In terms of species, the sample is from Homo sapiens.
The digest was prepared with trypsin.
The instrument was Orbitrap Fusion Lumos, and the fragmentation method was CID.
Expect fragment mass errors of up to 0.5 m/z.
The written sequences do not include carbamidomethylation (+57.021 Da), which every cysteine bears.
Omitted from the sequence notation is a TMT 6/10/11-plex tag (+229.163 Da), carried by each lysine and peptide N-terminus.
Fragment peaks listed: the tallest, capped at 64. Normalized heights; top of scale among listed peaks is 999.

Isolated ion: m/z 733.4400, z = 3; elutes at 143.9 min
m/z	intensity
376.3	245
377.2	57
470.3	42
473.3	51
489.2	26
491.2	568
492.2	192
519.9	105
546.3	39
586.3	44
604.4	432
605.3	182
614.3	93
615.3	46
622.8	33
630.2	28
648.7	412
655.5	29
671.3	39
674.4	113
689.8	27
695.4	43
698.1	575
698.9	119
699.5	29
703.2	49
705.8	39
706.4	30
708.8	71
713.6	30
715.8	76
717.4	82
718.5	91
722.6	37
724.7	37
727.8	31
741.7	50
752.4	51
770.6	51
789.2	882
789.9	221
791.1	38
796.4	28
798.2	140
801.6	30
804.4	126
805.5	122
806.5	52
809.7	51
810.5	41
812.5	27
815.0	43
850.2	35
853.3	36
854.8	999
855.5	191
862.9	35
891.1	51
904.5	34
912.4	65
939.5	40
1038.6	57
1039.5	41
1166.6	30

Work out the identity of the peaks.
376.3  y1 +K
491.2  y2 +D
604.4  y3 +L
717.4  y4 +L
804.4  y5 +S
614.3  b4
939.5  b7 +PVE
1038.6  b8 +V
519.9  b8^2+
1166.6  b9 +Q
648.7  b10^2+ +E
698.1  b11^2+ +V
798.2  b13^2+ +SL
854.8  b14^2+ +L
789.2  b13-H2O^2+
377.2  y1 iso1
492.2  y2 iso1
605.3  y3 iso1
615.3  b4 iso1
1039.5  b8 iso1

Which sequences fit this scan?
  IASLPVEVQEVSLLDK (very strong)

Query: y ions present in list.
y1, y2, y3, y4 and y5.

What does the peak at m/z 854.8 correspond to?
That peak, m/z 854.8, is b14^2+: the first 14 residues (IASLPVEVQEVSLL), charge 2+.

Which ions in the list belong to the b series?
b4, b7, b8, b9, b10, b11, b13 and b14.

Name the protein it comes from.
Regulation of nuclear pre-mRNA domain-containing protein 1A (RPRD1A, Q96P16), residues 187 to 202.